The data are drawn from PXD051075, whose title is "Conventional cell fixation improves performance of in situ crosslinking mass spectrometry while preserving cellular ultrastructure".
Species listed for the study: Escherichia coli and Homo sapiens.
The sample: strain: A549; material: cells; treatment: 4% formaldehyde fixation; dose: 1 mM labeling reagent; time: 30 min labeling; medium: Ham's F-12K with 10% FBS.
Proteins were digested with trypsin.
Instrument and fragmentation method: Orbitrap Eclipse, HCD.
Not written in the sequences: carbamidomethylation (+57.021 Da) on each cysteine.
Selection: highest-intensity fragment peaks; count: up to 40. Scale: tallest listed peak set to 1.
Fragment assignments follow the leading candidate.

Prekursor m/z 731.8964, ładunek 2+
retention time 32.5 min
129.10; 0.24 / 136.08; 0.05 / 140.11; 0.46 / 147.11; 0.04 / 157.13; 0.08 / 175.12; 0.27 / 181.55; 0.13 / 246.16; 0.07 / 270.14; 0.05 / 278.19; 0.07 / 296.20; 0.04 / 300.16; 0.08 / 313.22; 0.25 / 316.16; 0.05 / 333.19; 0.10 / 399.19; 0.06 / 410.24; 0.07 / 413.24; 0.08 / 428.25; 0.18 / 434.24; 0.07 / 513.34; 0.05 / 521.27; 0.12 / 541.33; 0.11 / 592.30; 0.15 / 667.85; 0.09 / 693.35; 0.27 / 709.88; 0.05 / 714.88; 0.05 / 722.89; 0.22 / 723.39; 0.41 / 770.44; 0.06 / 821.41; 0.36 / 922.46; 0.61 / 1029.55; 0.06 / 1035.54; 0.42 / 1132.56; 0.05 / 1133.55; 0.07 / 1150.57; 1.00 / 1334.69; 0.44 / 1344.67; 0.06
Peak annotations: y(1) +R (175.12) | y(2) +A (246.16) | y(4) +ST (434.24) | y(5) +S (521.27) | y(6) +A (592.30) | y(7) +T (693.35) | y(8) +Q (821.41) | y(9) +T (922.46) | y(10) +L (1035.54) | y(11) +D (1150.57) | y(12) +K[Propionyl] (1334.69) | y(12)²⁺ (667.85) | b(2) +KK[Propionyl] (313.22) | b(3) +D (428.25) | b(4) +L (541.33) | b(6) +TQ (770.44) | b(9) +TAS (1029.55) | y(11)-H2O (1132.56) | y(11)-NH3 (1133.55) | b(2)-NH3 (296.20) | b(3)-H2O (410.24) | a(4) (513.34) | prec-H2O²⁺ (722.89) | prec-NH3²⁺ (723.39) | internal K[Propionyl]D (300.16) | internal K[Propionyl]DL (413.24)
Ranked matches:
1. KK[Propionyl]DLTQTASSTAR | very likely, 90%
Mods: propionylation on K2
Elemental formula: C60H107N19O23
Calculated mass: 1461.7787 Da
Precursor mass error: -0.3 ppm
Matched intensity: 79%
Precursor neutral mass: 1461.778 Da